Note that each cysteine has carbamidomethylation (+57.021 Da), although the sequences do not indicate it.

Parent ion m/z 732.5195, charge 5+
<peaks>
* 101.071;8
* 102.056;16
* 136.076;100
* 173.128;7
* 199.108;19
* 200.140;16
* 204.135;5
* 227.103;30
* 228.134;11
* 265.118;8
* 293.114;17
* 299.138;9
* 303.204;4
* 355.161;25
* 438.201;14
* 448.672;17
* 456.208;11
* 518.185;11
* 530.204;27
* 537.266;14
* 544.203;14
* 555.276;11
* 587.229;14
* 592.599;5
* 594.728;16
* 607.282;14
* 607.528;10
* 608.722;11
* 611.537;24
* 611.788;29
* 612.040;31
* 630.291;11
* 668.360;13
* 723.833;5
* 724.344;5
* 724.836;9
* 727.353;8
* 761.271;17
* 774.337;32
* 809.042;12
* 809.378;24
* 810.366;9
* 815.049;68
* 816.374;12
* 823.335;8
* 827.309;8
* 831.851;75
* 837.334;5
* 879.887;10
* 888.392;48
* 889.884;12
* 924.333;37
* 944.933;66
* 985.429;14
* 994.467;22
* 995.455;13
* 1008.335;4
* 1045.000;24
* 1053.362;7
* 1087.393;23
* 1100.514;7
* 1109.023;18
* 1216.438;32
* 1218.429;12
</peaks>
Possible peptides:
1. GCYHN[+0.9840]GAYYEPEQTVLIDNCRQQCTCHVGK - probable, 90%
PTMs: deamidation on N5 | Chemical formula: C152H228N46O52S4 | Mass error: +3.2 ppm | Matched intensity: 66% | Protein's organism: Homo sapiens | Neutral mass: 3657.561 Da
Identified fragments:
101.071,imm Q
102.056,imm E
136.076,imm Y
199.108,int. EP-CO
204.135,y2
227.103,int. EP
265.118,int. YE-CO
293.114,int. YE
303.204,y3
355.161,int. PEQ
456.208,int. PEQT
518.185,b4
544.203,b9++
555.276,int. PEQTV
592.599,y14+++
608.722,b10++
630.291,y15+++
668.360,int. PEQTVL
761.271,b7
774.337,y12++
815.049,y20+++
823.335,y13-NH3++
831.851,y13++
879.887,y14-NH3++
888.392,y14++
924.333,b8
944.933,y15++
994.467,y16++
1045.000,y17++
1087.393,b9
1100.514,y18-NH3++
1109.023,y18++
1216.438,b10

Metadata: The analysed material came from Homo sapiens. Recorded for this sample: material: colorectal tissue, microdissected cells (FFPE); clinical group: normal mucosa. Note that fragmentation was by HCD.